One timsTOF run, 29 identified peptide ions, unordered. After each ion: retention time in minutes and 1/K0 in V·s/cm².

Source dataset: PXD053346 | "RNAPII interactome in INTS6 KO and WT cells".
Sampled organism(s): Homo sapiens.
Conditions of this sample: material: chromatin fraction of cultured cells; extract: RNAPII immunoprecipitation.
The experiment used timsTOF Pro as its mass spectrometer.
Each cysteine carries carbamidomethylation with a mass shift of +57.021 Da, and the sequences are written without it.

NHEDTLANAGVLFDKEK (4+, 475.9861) RT 22.1 min; 1/K0 = 0.798
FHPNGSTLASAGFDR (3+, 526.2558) RT 18.7 min; 1/K0 = 0.779
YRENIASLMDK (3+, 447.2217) RT 20.1 min; 1/K0 = 0.717
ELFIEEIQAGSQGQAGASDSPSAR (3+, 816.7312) RT 30.9 min; 1/K0 = 1.035
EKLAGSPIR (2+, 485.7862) RT 11.0 min; 1/K0 = 0.795
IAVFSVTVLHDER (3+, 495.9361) RT 28.5 min; 1/K0 = 0.811
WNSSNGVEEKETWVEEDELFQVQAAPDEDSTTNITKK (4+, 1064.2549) RT 30.5 min; 1/K0 = 0.975
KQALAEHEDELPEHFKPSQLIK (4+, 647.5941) RT 20.7 min; 1/K0 = 0.891
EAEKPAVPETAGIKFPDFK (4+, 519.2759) RT 27.1 min; 1/K0 = 0.859
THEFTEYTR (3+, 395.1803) RT 11.8 min; 1/K0 = 0.714
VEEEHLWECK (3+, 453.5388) RT 16.2 min; 1/K0 = 0.777
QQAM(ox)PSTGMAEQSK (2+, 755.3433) RT 8.8 min; 1/K0 = 0.966
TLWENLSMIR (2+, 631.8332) RT 35.4 min; 1/K0 = 0.911
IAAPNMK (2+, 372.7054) RT 11.8 min; 1/K0 = 0.698
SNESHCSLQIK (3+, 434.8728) RT 10.1 min; 1/K0 = 0.717
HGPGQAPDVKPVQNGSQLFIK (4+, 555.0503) RT 20.1 min; 1/K0 = 0.854
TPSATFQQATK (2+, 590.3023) RT 12.5 min; 1/K0 = 0.864
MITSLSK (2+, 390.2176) RT 13.6 min; 1/K0 = 0.735
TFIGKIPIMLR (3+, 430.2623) RT 31.8 min; 1/K0 = 0.793
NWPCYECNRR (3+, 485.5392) RT 14.2 min; 1/K0 = 0.767
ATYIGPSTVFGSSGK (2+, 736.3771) RT 26.1 min; 1/K0 = 0.968
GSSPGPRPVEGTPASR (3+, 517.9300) RT 9.1 min; 1/K0 = 0.745
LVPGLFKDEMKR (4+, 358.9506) RT 20.6 min; 1/K0 = 0.721
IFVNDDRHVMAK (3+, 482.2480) RT 12.9 min; 1/K0 = 0.776
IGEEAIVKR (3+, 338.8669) RT 11.6 min; 1/K0 = 0.701
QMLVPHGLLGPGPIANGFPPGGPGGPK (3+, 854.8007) RT 34.7 min; 1/K0 = 0.958
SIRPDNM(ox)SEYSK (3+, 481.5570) RT 8.2 min; 1/K0 = 0.725
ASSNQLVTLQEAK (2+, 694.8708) RT 18.8 min; 1/K0 = 0.951
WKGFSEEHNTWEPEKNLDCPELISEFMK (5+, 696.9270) RT 34.2 min; 1/K0 = 0.941